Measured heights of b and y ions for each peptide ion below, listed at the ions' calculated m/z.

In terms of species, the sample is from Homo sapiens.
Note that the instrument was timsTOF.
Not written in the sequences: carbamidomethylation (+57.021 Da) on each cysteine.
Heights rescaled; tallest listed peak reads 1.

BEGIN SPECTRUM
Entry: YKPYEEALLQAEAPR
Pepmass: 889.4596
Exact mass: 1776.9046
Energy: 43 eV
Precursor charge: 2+
| peak_mz | intensity | Annotation |
| --- | --- | --- |
| 343.209 | 1.000 | y3 |
| 994.488 | 0.944 | b8 |
| 784.431 | 0.921 | y7 |
| 1226.638 | 0.730 | y11 |
| 1506.747 | 0.719 | b13 |
| 671.347 | 0.663 | y6 |
| 1097.595 | 0.641 | y10 |
| 292.166 | 0.607 | b2 |
| 897.515 | 0.562 | y8 |
| 472.251 | 0.494 | y4 |
| 881.404 | 0.472 | b7 |
| 968.552 | 0.472 | y9 |
| 1389.701 | 0.472 | y12 |
| 681.324 | 0.371 | b5 |
| 1107.572 | 0.303 | b9 |
| 1235.631 | 0.236 | b10 |
| 1486.754 | 0.112 | y13 |
| 543.289 | 0.101 | y5 |
END SPECTRUM

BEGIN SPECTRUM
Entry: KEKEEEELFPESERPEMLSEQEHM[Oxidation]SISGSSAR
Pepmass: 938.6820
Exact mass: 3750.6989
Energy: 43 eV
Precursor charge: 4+
| peak_mz | intensity | Annotation |
| --- | --- | --- |
| 339.182 | 1.000 | y7++ |
| 764.390 | 0.870 | y8 |
| 1162.563 | 0.810 | b9 |
| 386.240 | 0.780 | b3 |
| 477.242 | 0.550 | y5 |
| 773.368 | 0.530 | b6 |
| 883.396 | 0.470 | y16++ |
| 677.358 | 0.400 | y7 |
END SPECTRUM

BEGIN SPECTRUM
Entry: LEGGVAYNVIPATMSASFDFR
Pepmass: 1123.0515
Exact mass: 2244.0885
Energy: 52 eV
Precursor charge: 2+
| peak_mz | intensity | Annotation |
| --- | --- | --- |
| 1061.472 | 1.000 | y9 |
| 903.457 | 0.723 | b9 |
| 322.187 | 0.592 | y2 |
| 960.424 | 0.477 | y8 |
| 1016.541 | 0.461 | b10 |
| 1229.562 | 0.392 | y11 |
| 690.346 | 0.331 | b7 |
END SPECTRUM

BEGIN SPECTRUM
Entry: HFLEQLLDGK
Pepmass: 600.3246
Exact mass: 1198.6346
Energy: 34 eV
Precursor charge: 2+
| peak_mz | intensity | Annotation |
| --- | --- | --- |
| 285.135 | 1.000 | b2 |
| 319.161 | 0.776 | y3 |
| 673.388 | 0.655 | y6 |
| 915.515 | 0.535 | y8 |
| 398.219 | 0.500 | b3 |
| 432.245 | 0.471 | y4 |
| 881.488 | 0.460 | b7 |
| 655.320 | 0.443 | b5 |
| 768.404 | 0.391 | b6 |
| 545.329 | 0.351 | y5 |
| 1062.583 | 0.345 | y9 |
| 802.430 | 0.305 | y7 |
| 996.515 | 0.241 | b8 |
| 527.261 | 0.172 | b4 |
END SPECTRUM

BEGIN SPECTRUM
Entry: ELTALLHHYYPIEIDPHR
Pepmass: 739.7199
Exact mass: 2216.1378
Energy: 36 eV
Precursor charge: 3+
| peak_mz | intensity | Annotation |
| --- | --- | --- |
| 243.134 | 1.000 | b2 |
| 976.521 | 0.840 | y8 |
| 845.428 | 0.736 | y13++ |
| 790.909 | 0.664 | b13++ |
| 409.231 | 0.656 | y3 |
| 637.342 | 0.624 | y5 |
| 539.788 | 0.608 | b9++ |
| 524.258 | 0.592 | y4 |
| 488.764 | 0.576 | y8++ |
| 720.357 | 0.544 | y11++ |
| 570.296 | 0.536 | y9++ |
| 847.451 | 0.536 | b14++ |
| 641.387 | 0.512 | b6 |
| 879.468 | 0.480 | y7 |
| 1241.631 | 0.464 | b10 |
| 344.182 | 0.392 | b3 |
| 988.013 | 0.328 | y16++ |
| 766.384 | 0.280 | y6 |
| 1139.584 | 0.192 | y9 |
| 915.505 | 0.184 | b8 |
| 1302.648 | 0.112 | y10 |
| 1078.568 | 0.096 | b9 |
END SPECTRUM

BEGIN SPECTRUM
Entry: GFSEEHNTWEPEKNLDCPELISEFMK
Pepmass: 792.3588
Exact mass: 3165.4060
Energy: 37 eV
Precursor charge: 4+
| peak_mz | intensity | Annotation |
| --- | --- | --- |
| 754.380 | 1.000 | y6 |
| 547.284 | 0.338 | y9++ |
| 641.296 | 0.305 | y5 |
| 609.247 | 0.245 | b10++ |
| 1037.434 | 0.232 | b17++ |
| 425.222 | 0.172 | y3 |
| 627.299 | 0.159 | y10++ |
| 862.423 | 0.145 | y14++ |
| 1093.560 | 0.138 | y9 |
| 1371.603 | 0.136 | b23++ |
| 867.464 | 0.126 | y7 |
| 975.471 | 0.123 | y16++ |
| 1088.443 | 0.123 | b9 |
| 996.507 | 0.117 | y8 |
| 957.419 | 0.113 | b16++ |
| 205.097 | 0.110 | b2 |
| 278.153 | 0.100 | y2 |
| 902.364 | 0.100 | b8 |
| 554.264 | 0.099 | y4 |
| 687.273 | 0.099 | b6 |
| 498.757 | 0.092 | y8++ |
| 899.905 | 0.090 | b15++ |
| 801.316 | 0.059 | b7 |
| 1217.486 | 0.056 | b10 |
| 1368.617 | 0.048 | y11 |
| 1150.482 | 0.036 | b19++ |
| 1039.992 | 0.034 | y17++ |
END SPECTRUM

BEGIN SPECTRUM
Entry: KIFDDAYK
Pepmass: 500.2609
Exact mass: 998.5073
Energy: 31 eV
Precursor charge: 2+
| peak_mz | intensity | Annotation |
| --- | --- | --- |
| 758.336 | 1.000 | y6 |
| 611.267 | 0.534 | y5 |
| 853.409 | 0.437 | b7 |
| 619.309 | 0.325 | b5 |
| 389.255 | 0.320 | b3 |
| 496.240 | 0.291 | y4 |
| 504.282 | 0.277 | b4 |
| 310.176 | 0.248 | y2 |
| 690.346 | 0.184 | b6 |
| 381.213 | 0.180 | y3 |
| 871.420 | 0.097 | y7 |
END SPECTRUM

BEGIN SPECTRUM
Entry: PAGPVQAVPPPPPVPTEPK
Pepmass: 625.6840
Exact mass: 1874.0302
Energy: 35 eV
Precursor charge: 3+
| peak_mz | intensity | Annotation |
| --- | --- | --- |
| 621.336 | 1.000 | b7 |
| 720.404 | 0.693 | b8 |
| 767.430 | 0.585 | y7 |
| 481.271 | 0.566 | y9++ |
| 550.298 | 0.470 | b6 |
| 529.798 | 0.378 | y10++ |
| 432.745 | 0.327 | y8++ |
| 578.324 | 0.327 | y11++ |
| 422.240 | 0.319 | b5 |
| 961.535 | 0.315 | y9 |
| 864.483 | 0.295 | y8 |
| 670.377 | 0.247 | y6 |
| 1058.588 | 0.243 | y10 |
| 571.309 | 0.231 | y5 |
| 1155.641 | 0.100 | y11 |
END SPECTRUM

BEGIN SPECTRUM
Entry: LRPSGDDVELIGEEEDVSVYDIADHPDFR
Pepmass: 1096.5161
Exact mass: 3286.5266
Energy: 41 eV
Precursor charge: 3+
| peak_mz | intensity | Annotation |
| --- | --- | --- |
| 717.836 | 1.000 | y12++ |
| 857.390 | 0.549 | y7 |
| 1160.042 | 0.500 | y20++ |
| 970.474 | 0.451 | y8 |
| 541.777 | 0.445 | b10++ |
| 927.442 | 0.415 | b17++ |
| 671.326 | 0.329 | y5 |
| 1248.564 | 0.274 | y10 |
| 1483.681 | 0.146 | b27++ |
| 1082.548 | 0.134 | b10 |
| 1377.641 | 0.128 | b25++ |
| 322.187 | 0.061 | y2 |
END SPECTRUM

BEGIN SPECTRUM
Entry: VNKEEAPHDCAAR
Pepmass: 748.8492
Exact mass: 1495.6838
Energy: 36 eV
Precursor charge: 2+
| peak_mz | intensity | Annotation |
| --- | --- | --- |
| 477.224 | 1.000 | y4 |
| 671.336 | 0.971 | b6 |
| 826.362 | 0.796 | y7 |
| 317.193 | 0.602 | y3 |
| 897.400 | 0.359 | y8 |
END SPECTRUM

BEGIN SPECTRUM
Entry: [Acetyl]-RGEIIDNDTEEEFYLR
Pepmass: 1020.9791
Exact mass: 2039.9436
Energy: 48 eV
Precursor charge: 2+
| peak_mz | intensity | Annotation |
| --- | --- | --- |
| 985.463 | 1.000 | y7 |
| 1086.510 | 0.807 | y8 |
| 1314.581 | 0.807 | b11 |
| 1056.496 | 0.783 | b9 |
| 856.420 | 0.711 | y6 |
| 1443.623 | 0.687 | b12 |
| 727.377 | 0.566 | y5 |
| 1185.538 | 0.566 | b10 |
END SPECTRUM

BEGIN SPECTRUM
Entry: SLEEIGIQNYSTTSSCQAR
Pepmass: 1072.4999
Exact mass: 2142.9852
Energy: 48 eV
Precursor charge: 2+
| peak_mz | intensity | Annotation |
| --- | --- | --- |
| 459.209 | 1.000 | b4 |
| 870.457 | 1.000 | b8 |
| 330.166 | 0.832 | b3 |
| 572.293 | 0.832 | b5 |
| 742.398 | 0.776 | b7 |
| 984.500 | 0.757 | b9 |
| 997.437 | 0.748 | y9 |
| 809.357 | 0.682 | y7 |
| 708.309 | 0.607 | y6 |
| 1160.500 | 0.598 | y10 |
| 1274.543 | 0.580 | y11 |
| 374.215 | 0.570 | y3 |
| 534.245 | 0.533 | y4 |
| 621.277 | 0.533 | y5 |
| 629.314 | 0.467 | b6 |
| 1572.707 | 0.402 | y14 |
| 910.405 | 0.383 | y8 |
| 1402.602 | 0.318 | y12 |
END SPECTRUM